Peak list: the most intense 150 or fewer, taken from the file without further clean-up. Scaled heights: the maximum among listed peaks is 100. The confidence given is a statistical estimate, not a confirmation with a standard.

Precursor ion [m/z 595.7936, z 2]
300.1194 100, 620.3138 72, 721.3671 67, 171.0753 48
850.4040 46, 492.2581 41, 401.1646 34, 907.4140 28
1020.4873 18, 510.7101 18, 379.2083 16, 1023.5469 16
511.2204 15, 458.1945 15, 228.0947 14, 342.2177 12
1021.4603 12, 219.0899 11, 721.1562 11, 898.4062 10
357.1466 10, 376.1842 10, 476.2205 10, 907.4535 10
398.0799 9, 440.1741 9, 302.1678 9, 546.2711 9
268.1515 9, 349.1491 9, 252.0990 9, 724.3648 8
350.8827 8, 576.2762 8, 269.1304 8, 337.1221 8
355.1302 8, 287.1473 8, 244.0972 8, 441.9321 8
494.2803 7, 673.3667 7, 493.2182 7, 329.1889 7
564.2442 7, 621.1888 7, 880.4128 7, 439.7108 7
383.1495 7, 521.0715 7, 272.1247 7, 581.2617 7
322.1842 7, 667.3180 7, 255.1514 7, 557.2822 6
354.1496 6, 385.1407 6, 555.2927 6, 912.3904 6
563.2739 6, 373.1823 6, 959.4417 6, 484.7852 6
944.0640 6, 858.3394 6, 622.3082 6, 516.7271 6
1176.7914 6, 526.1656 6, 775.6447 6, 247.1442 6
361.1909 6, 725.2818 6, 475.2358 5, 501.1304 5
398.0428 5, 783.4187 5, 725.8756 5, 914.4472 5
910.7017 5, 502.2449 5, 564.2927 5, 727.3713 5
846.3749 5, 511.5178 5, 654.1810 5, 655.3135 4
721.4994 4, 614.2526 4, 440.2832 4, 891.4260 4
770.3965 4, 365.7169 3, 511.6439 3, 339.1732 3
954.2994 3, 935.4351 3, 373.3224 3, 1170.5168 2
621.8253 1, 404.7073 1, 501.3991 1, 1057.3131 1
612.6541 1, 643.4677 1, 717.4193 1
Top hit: GLP[Oxidation]GETGAP[Oxidation]GFR, fairly high, 90%
Mods: oxidation on P3 and oxidation on P9 | Formula: C51H79N15O18 | Intensity explained: 40% | Bond coverage: 8 of 11 | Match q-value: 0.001 | Taxon: Mus musculus
Assigned peaks: 300.12 int(P[Oxidation]GE), 322.18 y2, 361.19 y7(2+), 379.21 y3, 401.16 int(P[Oxidation]GET), 475.24 y4-NH3, 492.26 y4, 546.27 y5-NH3, 620.31 y6, 721.37 y7, 850.40 y8, 907.41 y9, 1020.49 y10

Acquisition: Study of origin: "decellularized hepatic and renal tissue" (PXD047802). The sample analysed here came from Mus musculus. Digest: trypsin. Spectra from impact II.